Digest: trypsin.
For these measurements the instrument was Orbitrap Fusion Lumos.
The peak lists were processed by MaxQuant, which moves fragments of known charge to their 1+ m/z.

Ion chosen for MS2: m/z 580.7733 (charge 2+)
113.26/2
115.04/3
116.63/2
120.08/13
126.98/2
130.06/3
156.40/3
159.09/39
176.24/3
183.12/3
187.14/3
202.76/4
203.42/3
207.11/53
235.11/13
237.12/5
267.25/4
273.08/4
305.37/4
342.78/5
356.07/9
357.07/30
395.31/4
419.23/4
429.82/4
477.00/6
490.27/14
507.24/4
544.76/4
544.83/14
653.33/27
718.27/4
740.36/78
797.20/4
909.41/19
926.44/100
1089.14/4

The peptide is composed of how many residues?
Number of residues: 9.

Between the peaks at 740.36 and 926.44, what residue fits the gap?
The gap is 186.08, which matches tryptophan (W), residue mass 186.08.

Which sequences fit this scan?
SFWSYAFSR(+10)
ID confidence: confident
Runners-up: n/a

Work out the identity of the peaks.
immonium F at 120.08; immonium W at 159.09; a2 at 207.11; b2 at 235.11; y4-17^2+ at 237.12; y3 at 419.23; y4 at 490.27; y5 at 653.33; y6 at 740.36; y7-17 at 909.41; y7 at 926.44